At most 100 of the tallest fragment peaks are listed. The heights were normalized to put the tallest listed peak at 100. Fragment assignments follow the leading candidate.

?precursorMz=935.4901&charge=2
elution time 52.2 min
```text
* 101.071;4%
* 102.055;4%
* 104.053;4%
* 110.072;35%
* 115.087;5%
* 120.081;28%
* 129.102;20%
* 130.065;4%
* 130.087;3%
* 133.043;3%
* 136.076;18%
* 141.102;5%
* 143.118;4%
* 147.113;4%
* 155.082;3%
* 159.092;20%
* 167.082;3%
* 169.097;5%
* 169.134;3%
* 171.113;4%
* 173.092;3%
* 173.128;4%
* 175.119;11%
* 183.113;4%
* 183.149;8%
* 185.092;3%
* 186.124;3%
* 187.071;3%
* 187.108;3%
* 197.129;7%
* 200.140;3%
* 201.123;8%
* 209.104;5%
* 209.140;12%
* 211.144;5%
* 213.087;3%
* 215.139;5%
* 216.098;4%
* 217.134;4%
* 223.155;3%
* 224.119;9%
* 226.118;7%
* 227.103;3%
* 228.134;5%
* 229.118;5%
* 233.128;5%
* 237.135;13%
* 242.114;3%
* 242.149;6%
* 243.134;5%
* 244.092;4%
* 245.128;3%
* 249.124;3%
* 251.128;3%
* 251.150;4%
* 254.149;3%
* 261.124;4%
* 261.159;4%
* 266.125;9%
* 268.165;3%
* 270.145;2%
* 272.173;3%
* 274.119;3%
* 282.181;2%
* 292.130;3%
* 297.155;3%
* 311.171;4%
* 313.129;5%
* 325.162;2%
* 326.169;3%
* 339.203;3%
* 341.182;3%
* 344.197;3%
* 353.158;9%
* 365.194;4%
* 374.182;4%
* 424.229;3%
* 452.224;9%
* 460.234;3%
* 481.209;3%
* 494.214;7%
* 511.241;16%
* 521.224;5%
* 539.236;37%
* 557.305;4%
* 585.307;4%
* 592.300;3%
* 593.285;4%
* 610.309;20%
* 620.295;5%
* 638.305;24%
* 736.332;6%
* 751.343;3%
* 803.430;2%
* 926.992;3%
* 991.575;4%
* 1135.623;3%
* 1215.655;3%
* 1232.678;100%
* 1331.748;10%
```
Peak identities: Imm-H at 110.072, Imm-F at 120.081, PG internal at 155.082, Imm-W at 159.092, SP-H2O internal at 167.082, VP-CO internal at 169.134, y(1) at 175.119, SP internal at 185.092, VP internal at 197.129, NL-CO internal at 200.140, AH internal at 209.104, HV-CO internal at 209.140, SGA internal at 216.098, PF-CO internal at 217.134, NL internal at 228.134, HV internal at 237.135, PGS internal at 242.114, PF internal at 245.128, VPG internal at 254.149, LF internal at 261.159, GAH internal at 266.125, b(2) at 274.119, b(3)-H2O at 313.129, VPGS internal at 341.182, PFV internal at 344.197, SGAH internal at 353.158, GAHV internal at 365.194, a(5) at 511.241, b(5)-H2O at 521.224, b(5) at 539.236, PFVVN internal at 557.305, PGSPFV internal at 585.307, a(6) at 610.309, b(6)-H2O at 620.295, b(6) at 638.305, y(8) at 991.575, y(10) at 1135.623, y(11)-NH3 at 1215.655, y(11) at 1232.678, y(12) at 1331.748
Best hit: WSGAHVPGSPFVVNLFR
Reliability: 90%
Calculated monoisotopic mass: 1868.9686 Da
Mass error: -1.6 ppm
Intensity explained: 62%
Order not shown by the fragments: W1-S2, G3-H5, G8-S9, P10-F16

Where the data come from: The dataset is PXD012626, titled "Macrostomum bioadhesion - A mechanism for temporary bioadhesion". Derived from Macrostomum lignano. Sample conditions: strain: DV1. The digesting enzyme was trypsin. Spectra were acquired by HCD fragmentation; the instrument was Q Exactive.